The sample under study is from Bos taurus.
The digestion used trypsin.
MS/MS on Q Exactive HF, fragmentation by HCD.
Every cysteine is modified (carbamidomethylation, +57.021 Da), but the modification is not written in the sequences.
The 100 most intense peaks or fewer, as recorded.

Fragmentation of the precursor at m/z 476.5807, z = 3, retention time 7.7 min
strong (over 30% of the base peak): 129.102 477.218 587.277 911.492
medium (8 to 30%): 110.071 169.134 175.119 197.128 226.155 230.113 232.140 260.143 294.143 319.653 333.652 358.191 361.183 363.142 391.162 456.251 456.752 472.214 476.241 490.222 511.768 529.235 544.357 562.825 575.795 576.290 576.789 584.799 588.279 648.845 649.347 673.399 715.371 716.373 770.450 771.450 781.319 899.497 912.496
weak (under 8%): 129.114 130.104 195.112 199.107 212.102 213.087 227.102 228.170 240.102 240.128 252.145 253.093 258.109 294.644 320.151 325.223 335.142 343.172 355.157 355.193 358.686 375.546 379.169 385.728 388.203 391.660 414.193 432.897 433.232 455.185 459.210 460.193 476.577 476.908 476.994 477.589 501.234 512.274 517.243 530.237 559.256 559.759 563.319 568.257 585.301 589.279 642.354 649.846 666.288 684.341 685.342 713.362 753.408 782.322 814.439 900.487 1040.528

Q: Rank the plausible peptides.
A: MKQEPVKPEEGR
Confidence: almost certain, 99%

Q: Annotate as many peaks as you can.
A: [(587.277, "y5+"), (911.492, "y8+"), (294.143, "y5++"), (588.279, "y5+ isotope"), (456.251, "y8++"), (576.290, "y10-NH3++"), (715.371, "y6+"), (912.496, "y8+ isotope"), (648.845, "y11++"), (232.140, "y2+"), (456.752, "y8++ isotope"), (490.222, "y4+"), (584.799, "y10++"), (511.768, "y9-H2O++"), (358.191, "y6++"), (649.347, "y11++ isotope"), (576.789, "y10-NH3++ isotope"), (175.119, "y1+"), (575.795, "y10-H2O++"), (472.214, "y4-H2O+"), (361.183, "y3+"), (260.143, "b2+"), (716.373, "y6+ isotope"), (294.644, "y5++ isotope"), (325.223, "int(PVK)"), (585.301, "y10++ isotope"), (343.172, "y3-H2O+"), (388.203, "b3+"), (814.439, "y7+"), (512.274, "y9-H2O++ isotope"), (129.114, "immonium R"), (713.362, "b6+"), (589.279, "y5+ 2nd isotope"), (1040.528, "y9+"), (517.243, "b4+"), (433.232, "y11+++ isotope"), (432.897, "y11+++"), (649.846, "y11++ 2nd isotope")]